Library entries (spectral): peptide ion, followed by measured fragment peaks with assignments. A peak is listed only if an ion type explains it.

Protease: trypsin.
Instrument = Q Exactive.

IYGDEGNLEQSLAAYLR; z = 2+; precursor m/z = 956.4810
101.072 (63) immonium Q
136.076 (999) immonium Y
158.093 (105) y1-NH3
175.119 (428) y1
207.114 (71) int(AY-CO)
235.108 (79) int(AY)
249.160 (511) a2
258.110 (82) int(EQ)
277.156 (173) b2
288.205 (81) y2
336.116 (80) int(YGD)
593.339 (150) y5
706.419 (90) y6
793.462 (254) y7
921.514 (600) y8
1050.552 (685) y9
1163.639 (149) y10
1635.796 (185) y15
Chance of being right: 0.99

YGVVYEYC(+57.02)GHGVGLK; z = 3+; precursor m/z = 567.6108
110.072 (56) immonium H
129.103 (161) y1-H2O
130.087 (81) y1-NH3
136.076 (999) immonium Y
147.113 (123) y1
157.098 (34) int(GV)
193.098 (66) a2
221.093 (204) b2
235.145 (107) int(VY-CO)
263.140 (48) int(VY)
265.119 (132) int(YE-CO)
293.114 (89) int(YE)
317.219 (50) y3
320.162 (71) b3
473.311 (79) y5
610.368 (36) y6
667.393 (77) y7
827.420 (96) y8
990.483 (127) y9
1101.518 (50) y10-H2O
1119.536 (66) y10
1282.576 (33) y11
Chance of being right: 0.99

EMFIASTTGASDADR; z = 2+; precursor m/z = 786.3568
120.081 (914) immonium F
175.119 (890) y1
233.096 (430) a2
261.091 (723) b2
408.161 (309) b3
691.301 (322) y7
792.345 (267) y8
893.395 (221) y9
980.431 (722) y10
1051.466 (999) y11
1164.546 (304) y12
Chance of being right: 0.98